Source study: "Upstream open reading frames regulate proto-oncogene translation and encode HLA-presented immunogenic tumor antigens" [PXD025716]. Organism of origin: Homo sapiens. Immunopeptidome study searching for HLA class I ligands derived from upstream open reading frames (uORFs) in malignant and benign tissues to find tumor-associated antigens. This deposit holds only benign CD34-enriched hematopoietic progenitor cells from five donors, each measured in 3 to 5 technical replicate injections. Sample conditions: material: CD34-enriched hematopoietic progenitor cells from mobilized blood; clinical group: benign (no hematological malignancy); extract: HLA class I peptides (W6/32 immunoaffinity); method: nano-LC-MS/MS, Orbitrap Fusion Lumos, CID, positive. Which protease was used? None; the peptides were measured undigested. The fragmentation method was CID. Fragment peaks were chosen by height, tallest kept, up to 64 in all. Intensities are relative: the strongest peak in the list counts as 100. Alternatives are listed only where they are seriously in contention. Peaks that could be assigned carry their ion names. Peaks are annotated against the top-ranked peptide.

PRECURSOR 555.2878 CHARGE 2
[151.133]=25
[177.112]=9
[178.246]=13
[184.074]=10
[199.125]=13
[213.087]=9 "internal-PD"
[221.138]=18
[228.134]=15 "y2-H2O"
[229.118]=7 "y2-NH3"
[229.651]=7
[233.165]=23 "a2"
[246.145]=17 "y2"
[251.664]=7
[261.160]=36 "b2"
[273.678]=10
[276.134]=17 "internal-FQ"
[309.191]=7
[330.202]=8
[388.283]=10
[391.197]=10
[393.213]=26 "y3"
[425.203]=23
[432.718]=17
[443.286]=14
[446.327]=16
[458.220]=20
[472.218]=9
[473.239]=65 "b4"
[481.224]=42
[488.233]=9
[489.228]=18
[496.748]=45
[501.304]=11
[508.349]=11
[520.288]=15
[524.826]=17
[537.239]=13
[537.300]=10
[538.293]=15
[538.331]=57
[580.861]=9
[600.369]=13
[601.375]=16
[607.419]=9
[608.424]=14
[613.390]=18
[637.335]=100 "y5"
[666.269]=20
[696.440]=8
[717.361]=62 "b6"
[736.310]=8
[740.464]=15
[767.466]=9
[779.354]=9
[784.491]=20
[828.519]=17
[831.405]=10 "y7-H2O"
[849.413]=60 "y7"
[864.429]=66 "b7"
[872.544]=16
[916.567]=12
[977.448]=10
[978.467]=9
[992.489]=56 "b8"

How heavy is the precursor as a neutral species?
The calculation (m/z − 1.00728) × 2 returns 1108.561 Da.

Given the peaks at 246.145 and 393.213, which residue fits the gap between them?
The observed gap, 147.068, agrees with the residue mass of phenylalanine (F), 147.068.

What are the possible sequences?
FLPDPFFQV
Est. probability: 0.99
Probable second peptide in the scan: ALPLIVGAQLI (2+), giving 501.304 (y5) | 508.349 (b5) | 600.369 (y6) | 607.419 (b6)